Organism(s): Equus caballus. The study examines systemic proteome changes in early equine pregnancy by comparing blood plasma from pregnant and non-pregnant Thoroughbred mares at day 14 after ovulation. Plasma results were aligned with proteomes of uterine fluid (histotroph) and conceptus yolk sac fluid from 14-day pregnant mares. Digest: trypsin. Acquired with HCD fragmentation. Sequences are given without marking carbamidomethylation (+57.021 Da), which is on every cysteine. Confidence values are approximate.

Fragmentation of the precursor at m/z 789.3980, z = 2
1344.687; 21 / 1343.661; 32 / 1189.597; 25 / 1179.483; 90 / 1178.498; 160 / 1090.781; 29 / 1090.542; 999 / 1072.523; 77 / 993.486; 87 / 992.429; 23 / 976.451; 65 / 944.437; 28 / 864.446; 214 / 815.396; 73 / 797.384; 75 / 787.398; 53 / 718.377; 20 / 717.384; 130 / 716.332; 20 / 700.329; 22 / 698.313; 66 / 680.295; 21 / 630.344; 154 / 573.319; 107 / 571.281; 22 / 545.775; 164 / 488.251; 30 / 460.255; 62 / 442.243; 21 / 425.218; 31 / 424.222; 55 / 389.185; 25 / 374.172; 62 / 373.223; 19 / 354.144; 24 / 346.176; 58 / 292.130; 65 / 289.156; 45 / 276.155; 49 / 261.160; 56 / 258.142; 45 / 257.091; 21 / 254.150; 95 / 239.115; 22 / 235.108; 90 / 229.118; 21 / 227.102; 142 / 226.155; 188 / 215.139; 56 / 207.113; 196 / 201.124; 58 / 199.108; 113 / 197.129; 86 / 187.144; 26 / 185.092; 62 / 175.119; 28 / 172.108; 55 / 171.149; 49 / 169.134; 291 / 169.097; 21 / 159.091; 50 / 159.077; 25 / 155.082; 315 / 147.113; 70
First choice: SFGPVPEFSGPTVEK
Estimated probability: 0.99
Mods: none
Molecular formula: C73H108N16O23
Theoretical neutral mass: 1576.7773 Da
Precursor mass error: +2.6 ppm
Matched intensity: 70%
Bonds covered: 11 of 14
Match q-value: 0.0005
From protein: Crystallin lambda 1 (CRYL1, F7B232)
Measured neutral mass: 1576.781 Da
Residues the ladder does not order: S1-F2, P11-V13
Fragment annotation: 147.113 y(1); 155.082 internal GP; 169.134 internal PV-CO; 197.129 internal PV; 199.108 internal PT; 201.124 internal TV; 207.113 a(2); 227.102 internal PE; 229.118 internal VE; 235.108 b(2); 254.150 internal GPV; 258.142 y(2)-H2O; 276.155 y(2); 292.130 b(3); 374.172 internal PEF; 389.185 b(4); 460.255 a(5); 488.251 b(5); 545.775 y(10)^2; 573.319 y(5); 630.344 y(6); 717.384 y(7); 864.446 y(8); 976.451 y(9)-NH3; 993.486 y(9); 1072.523 y(10)-H2O; 1090.542 y(10); 1189.597 y(11)